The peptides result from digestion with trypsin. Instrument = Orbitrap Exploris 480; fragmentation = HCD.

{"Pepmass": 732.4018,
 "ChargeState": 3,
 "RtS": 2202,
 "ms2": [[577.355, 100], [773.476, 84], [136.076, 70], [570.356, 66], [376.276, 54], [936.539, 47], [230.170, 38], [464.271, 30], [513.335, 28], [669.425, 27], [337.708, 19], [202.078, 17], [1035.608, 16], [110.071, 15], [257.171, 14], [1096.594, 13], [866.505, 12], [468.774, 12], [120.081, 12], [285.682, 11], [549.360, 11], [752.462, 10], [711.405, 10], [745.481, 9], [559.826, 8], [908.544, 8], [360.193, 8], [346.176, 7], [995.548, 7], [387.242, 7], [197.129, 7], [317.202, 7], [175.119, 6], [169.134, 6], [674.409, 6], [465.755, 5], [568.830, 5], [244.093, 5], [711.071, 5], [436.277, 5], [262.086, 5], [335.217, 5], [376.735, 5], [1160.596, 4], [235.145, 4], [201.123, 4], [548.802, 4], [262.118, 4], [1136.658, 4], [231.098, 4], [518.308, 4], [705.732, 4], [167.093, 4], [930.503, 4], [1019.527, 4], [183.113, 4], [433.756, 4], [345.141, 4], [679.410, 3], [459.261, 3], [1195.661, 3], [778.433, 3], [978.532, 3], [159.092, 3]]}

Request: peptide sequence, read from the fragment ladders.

The neutral mass calculated from the precursor m/z 732.4018 and charge 3+ is 2194.184 Da.

The y series is read from the C-terminus and starts from water plus a proton (19.018):
y1 376.276: +357.258 = K(+229.16)
y2 513.335: +137.059 = H
y3 570.356: +57.021 = G
y4 669.425: +99.069 = V
y6 930.503: +261.078 = a gap consistent with C(+57.02) + T, or M(+15.99) + N
y8 1160.596: +230.093 = a gap consistent with E + T, or M + V
The gap from the last y ion to the whole peptide (MH+) is 1034.59, which corresponds to a gap that this step does not resolve

The b series goes from the N-terminus, and its starting value is a proton (1.007):
b1 317.202: +316.195 = S with the terminal +229.16
b2 464.271: +147.069 = F
b3 577.355: +113.084 = L/I
b4 674.409: +97.054 = P
b5 773.476: +99.067 = V
b6 936.539: +163.063 = Y
b7 1035.608: +99.069 = V
b8 1136.658: +101.050 = T

From b 1136.658, y 930.503 and the neutral mass: 129.04 = E

Partial sequence: (+229.16)-SFLPVYVTE[gap 261.078]VGHK(+229.16). L = Leu or Ile.

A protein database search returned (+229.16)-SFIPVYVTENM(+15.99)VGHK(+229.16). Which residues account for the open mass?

- NM(+15.99): calculated 261.078, observed 261.078
Total: 2194.186 Da calculated, 2194.184 Da from the precursor.

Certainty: secure, 99%
Explained peaks:
ion	m/z
immonium H	110.071
immonium F	120.081
immonium Y	136.076
internal PV-CO	169.134
internal VT-H2O	183.113
internal PV	197.129
internal VT	201.123
tag ion	230.170
internal TE	231.098
internal EN	244.093
y2 2+	257.171
internal NM(+15.99)	262.086
y3 2+	285.682
b1	317.202
y4 2+	335.217
internal TEN	345.141
internal PVY	360.193
y1	376.276
y6-CH4SO 2+	433.756
a2	436.277
internal PVYV	459.261
b2	464.271
y6 2+	465.755
y2	513.335
a3	549.360
y3	570.356
b3	577.355
y4	669.425
b4	674.409
precursor-CH4SO 3+	711.071
precursor-CH4SO 3+ isotope	711.405
a5	745.481
y5-CH4SO	752.462
b5	773.476
y6-CH4SO	866.505
a6	908.544
y6	930.503
b6	936.539
y7-CH4SO	995.548
b7	1035.608
y8-CH4SO	1096.594
b8	1136.658
y8	1160.596
y9-CH4SO	1195.661